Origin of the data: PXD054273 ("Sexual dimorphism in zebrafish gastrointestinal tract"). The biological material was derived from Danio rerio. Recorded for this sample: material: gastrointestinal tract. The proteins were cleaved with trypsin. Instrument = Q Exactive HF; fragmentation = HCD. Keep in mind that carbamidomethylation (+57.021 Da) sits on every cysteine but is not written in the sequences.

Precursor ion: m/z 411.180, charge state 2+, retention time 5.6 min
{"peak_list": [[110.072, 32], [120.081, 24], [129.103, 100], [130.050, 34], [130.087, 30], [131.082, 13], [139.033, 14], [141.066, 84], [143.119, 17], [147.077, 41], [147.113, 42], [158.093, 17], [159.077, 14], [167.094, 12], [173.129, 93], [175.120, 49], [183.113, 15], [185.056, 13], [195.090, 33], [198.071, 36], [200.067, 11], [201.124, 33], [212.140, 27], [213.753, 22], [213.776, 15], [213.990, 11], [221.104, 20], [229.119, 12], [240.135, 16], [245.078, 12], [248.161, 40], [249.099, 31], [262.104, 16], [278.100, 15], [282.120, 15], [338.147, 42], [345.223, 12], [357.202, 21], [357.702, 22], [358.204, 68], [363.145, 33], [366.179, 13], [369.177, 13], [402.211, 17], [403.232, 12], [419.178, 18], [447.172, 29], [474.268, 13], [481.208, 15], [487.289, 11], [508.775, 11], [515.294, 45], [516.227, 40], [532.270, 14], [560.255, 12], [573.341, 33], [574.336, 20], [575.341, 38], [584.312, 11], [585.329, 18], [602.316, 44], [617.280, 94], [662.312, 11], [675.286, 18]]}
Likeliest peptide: GHDHLDQ, 90%
Modified residues: none | Elemental formula: C33H48N12O13 | Monoisotopic mass: 820.3464 Da | Intensity explained: 18% | Peptide ends: one end was not made by the enzyme
Marked peaks: 147.077 y1 | 262.104 y2 | 195.090 b2 | 447.172 b4 | 560.255 b5 | 675.286 b6 | 338.147 b6 2+ | 130.050 y1-NH3 | 245.078 y2-NH3 | 167.094 a2 | 282.120 a3 | 419.178 a4 | 110.072 imm H